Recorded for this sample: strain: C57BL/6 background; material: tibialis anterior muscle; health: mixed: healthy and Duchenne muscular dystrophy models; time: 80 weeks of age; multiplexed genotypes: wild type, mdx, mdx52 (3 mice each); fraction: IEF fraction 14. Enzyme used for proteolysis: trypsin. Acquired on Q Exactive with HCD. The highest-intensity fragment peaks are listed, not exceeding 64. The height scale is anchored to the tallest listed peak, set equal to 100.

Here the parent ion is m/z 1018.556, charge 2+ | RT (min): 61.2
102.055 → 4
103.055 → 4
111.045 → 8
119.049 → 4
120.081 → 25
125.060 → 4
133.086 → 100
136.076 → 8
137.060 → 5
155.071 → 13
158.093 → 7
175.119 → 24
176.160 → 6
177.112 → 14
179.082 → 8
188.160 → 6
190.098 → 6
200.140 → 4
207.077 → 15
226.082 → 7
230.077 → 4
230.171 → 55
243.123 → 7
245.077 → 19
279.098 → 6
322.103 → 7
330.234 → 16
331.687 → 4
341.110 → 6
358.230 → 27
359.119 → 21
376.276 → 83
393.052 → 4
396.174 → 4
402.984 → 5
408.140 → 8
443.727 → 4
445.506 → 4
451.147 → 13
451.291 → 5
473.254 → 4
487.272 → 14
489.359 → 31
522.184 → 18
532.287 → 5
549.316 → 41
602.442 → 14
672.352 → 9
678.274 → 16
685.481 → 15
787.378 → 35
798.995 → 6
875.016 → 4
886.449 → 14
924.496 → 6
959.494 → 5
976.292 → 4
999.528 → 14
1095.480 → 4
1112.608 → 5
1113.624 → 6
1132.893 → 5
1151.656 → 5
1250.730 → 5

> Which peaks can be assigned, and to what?
y(1) = 175.119, y(4) = 549.316, y(7) = 924.496, b(1) = 358.230, b(2) = 487.272, b(4) = 672.352, b(5) = 787.378, b(6) = 886.449, b(7) = 999.528, b(8) = 1112.608, y(1)-17 = 158.093, y(4)-17 = 532.287, a(1) = 330.234, imm E = 102.055, imm F = 120.081, intact tag = 230.171

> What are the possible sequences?
[+229.1629]-QEGQDVLLFIDNIFR
Match confidence: firm

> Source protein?
ATP synthase F(1) complex catalytic subunit beta, mitochondrial (Atp5f1b, P56480), residues 296 to 310.